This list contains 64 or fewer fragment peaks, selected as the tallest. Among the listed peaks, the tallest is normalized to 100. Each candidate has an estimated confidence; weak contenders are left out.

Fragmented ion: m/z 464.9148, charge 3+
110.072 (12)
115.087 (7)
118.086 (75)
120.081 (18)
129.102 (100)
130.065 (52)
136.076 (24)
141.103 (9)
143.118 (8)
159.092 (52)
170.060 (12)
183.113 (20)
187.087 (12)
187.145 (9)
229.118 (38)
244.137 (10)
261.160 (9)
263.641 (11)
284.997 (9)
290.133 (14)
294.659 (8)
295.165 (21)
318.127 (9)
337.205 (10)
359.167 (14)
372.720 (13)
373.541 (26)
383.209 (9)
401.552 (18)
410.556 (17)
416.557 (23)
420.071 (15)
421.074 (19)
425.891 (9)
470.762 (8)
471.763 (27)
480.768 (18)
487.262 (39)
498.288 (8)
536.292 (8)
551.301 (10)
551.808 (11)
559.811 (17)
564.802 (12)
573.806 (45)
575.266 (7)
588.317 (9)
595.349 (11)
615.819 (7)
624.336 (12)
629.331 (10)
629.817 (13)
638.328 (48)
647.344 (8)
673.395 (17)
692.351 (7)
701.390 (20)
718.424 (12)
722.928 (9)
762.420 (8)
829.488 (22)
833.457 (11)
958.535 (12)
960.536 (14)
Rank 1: SRDKTIKMWEV, high
Mods: none; Molecular formula: C61H101N17O18S; Calculated monoisotopic mass: 1391.7231 Da; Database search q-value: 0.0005
Assignments: 118.09 = y1 | 159.09 = imm(W) | 229.12 = y2-H2O | 244.14 = b2 | 290.13 = int MW-CO | 294.66 = b5 2+ | 318.13 = int MW | 359.17 = b3 | 471.76 = b8-H2O 2+ | 480.77 = b8 2+ | 487.26 = b4 | 564.80 = b9-H2O 2+ | 573.81 = b9 2+ | 575.27 = int KMWE | 588.32 = b5 | 629.33 = b10-H2O 2+ | 629.82 = b10-NH3 2+ | 638.33 = b10 2+ | 673.40 = a6 | 692.35 = y5 | 701.39 = b6 | 829.49 = b7 | 960.54 = b8

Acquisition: The study's record names Escherichia coli and Homo sapiens. The sample: strain: A549; material: cells. The analysis was done without digesting the sample with a protease. The instrument in this experiment was Orbitrap Exploris 480; ions were fragmented by HCD.